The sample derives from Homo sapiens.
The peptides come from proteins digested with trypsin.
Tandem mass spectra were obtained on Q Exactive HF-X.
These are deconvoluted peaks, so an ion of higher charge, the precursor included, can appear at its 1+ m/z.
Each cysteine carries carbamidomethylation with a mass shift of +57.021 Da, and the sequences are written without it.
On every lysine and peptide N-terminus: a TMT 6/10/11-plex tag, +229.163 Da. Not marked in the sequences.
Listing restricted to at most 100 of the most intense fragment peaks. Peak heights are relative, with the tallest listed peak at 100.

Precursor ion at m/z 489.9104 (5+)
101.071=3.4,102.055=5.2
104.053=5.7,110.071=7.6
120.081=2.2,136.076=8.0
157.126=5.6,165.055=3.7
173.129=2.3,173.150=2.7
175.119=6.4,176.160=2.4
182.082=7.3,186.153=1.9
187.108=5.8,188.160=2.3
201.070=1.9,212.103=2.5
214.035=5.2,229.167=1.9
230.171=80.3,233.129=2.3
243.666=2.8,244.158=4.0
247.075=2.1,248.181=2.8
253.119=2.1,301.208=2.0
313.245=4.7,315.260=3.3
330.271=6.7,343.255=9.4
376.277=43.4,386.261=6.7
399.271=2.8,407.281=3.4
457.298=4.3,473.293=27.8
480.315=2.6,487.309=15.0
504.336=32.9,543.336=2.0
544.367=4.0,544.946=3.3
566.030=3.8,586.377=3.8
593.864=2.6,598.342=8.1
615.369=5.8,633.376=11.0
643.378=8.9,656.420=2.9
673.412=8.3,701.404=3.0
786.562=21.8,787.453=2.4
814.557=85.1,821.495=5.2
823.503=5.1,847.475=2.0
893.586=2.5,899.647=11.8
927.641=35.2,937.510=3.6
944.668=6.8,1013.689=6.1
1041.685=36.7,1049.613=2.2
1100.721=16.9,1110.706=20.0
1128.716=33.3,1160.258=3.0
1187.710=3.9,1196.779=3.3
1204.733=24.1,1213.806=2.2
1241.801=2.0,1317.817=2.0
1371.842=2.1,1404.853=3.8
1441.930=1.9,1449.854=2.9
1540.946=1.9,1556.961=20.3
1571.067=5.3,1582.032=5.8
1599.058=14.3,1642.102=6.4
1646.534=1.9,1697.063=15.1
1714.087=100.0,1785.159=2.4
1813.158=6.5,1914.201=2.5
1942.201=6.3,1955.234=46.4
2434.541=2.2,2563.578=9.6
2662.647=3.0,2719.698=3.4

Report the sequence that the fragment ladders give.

Precursor (5+) at m/z 489.9104: neutral mass 2444.516 Da.

The y series goes from the C-terminus, and its starting value is water plus a proton (19.018):
y1 376.277: +357.259 = K(+229.16)
y2 504.336: +128.059 = Q
y3 633.376: +129.040 = E
y5 847.475: +214.099 = perhaps D + V (order unknown)
y6 1204.733: +357.258 = K(+229.16)
y7 1317.817: +113.084 = L/I
y8 1404.853: +87.036 = S
Taking the last y ion from MH+ leaves 1040.67 = residues not identified by this step

The b series goes from the N-terminus, and its starting value is a proton (1.007):
b1 343.255: +342.248 = L/I with the terminal +229.16
b2 457.298: +114.043 = N
b3 814.557: +357.259 = K(+229.16)
b4 927.641: +113.084 = L/I
b5 1041.685: +114.044 = N
b6 1128.716: +87.031 = S
b7 1241.801: +113.085 = L/I
b8 1599.058: +357.257 = K(+229.16)
b9 1714.087: +115.029 = D
b10 1813.158: +99.071 = V
b11 1942.201: +129.043 = E
Beyond the last b ion, up to the whole peptide (MH+, less water): 485.31 = perhaps K(+229.16) + Q (order unknown)

The peptide comes out as INKLNSIKDVEQK, calculated mass 2444.514 Da. Note that the steps do not separate L from I.

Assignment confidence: near certain, 99%
Fragment annotation: 101.071 is immonium Q, 102.055 is immonium E, 230.171 is whole tag, 244.158 is y2-NH3^2+, 315.260 is a1, 343.255 is b1, 376.277 is y1, 399.271 is b3-NH3^2+, 457.298 is b2, 473.293 is internal-KD, 487.309 is y2-NH3, 504.336 is y2, 586.377 is internal-IKD, 593.864 is y6-H2O^2+, 615.369 is y3-H2O, 633.376 is y3, 673.412 is internal-SIKD, 701.404 is internal-KDVE, 786.562 is a3, 814.557 is b3, 847.475 is y5, 899.647 is a4, 927.641 is b4, 1013.689 is a5, 1041.685 is b5, 1100.721 is a6, 1110.706 is b6-H2O, 1128.716 is b6, 1187.710 is y6-NH3, 1204.733 is y6, 1213.806 is a7, 1241.801 is b7, 1317.817 is y7, 1404.853 is y8, 1571.067 is a8, 1582.032 is b8-NH3, 1599.058 is b8, 1697.063 is b9-NH3, 1714.087 is b9, 1785.159 is a10, 1813.158 is b10, 1914.201 is a11, 1942.201 is b11